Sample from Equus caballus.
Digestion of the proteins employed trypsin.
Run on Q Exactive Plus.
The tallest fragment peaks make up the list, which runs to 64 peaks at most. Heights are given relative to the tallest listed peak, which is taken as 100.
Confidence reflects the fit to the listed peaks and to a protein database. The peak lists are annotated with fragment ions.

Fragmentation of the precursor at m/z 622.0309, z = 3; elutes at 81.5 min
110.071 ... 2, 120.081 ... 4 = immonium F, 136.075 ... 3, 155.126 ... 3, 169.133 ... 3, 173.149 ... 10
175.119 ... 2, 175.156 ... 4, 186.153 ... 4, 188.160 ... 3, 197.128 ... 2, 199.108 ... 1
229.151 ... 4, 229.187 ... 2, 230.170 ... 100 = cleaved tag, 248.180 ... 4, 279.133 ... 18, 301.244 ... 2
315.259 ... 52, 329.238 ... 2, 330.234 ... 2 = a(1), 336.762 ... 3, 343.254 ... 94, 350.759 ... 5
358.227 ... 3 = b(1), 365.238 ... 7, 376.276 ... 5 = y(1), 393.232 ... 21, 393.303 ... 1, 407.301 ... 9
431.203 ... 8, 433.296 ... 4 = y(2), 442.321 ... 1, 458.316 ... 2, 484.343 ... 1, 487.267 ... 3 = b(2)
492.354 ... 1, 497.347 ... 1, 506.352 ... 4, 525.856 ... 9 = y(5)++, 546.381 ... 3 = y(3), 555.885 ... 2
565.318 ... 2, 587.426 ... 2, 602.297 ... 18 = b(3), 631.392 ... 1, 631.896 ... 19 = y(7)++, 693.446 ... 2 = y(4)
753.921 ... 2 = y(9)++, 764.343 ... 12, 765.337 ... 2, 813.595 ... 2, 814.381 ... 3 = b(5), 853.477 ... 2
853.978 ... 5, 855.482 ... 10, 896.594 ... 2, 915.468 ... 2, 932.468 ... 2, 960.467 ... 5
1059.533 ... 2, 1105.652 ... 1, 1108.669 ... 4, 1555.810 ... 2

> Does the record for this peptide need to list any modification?
Yes. The peptide carries the following: a TMT 6/10/11-plex tag on the N-terminus, a TMT 6/10/11-plex tag on K6 and a TMT 6/10/11-plex tag on K10.

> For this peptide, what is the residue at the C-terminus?
K, that is, lysine.

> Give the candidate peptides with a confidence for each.
[+229.1629]-QEDPDK[+229.1629]FLGK[+229.1629] (99%)

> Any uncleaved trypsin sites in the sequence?
Uncut after K6; total 1.